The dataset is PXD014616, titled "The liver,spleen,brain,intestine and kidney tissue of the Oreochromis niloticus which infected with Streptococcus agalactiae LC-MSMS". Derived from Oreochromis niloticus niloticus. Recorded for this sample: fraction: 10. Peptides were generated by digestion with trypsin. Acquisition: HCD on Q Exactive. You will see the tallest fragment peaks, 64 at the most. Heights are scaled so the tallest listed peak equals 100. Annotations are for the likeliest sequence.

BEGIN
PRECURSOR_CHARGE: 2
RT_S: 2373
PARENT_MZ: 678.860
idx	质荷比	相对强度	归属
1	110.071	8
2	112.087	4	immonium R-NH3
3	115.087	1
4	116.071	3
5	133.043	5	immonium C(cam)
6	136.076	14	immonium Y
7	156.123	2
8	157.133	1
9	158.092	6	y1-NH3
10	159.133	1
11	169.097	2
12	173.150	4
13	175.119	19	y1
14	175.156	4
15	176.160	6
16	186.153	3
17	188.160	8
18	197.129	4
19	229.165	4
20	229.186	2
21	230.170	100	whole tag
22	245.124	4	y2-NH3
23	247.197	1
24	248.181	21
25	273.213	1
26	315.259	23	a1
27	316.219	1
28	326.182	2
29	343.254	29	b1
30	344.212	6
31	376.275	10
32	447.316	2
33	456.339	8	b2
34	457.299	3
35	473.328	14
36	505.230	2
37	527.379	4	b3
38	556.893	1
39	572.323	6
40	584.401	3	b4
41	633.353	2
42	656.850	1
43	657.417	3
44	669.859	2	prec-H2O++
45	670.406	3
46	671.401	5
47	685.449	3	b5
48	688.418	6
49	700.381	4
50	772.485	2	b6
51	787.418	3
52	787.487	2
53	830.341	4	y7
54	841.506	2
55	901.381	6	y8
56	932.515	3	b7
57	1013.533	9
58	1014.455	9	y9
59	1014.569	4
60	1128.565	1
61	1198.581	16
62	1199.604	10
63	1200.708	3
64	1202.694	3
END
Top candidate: [+229.1629]-IIAGTSC[+57.0215]YSR, very high
Chemical formula: C55[13C]4H98N15[15N]O18S | Calculated monoisotopic mass: 1355.7070 Da | Intensity explained: 55% | Bond coverage: 8 of 9 | Protein's organism: Oreochromis niloticus | Precursor neutral mass: 1355.705 Da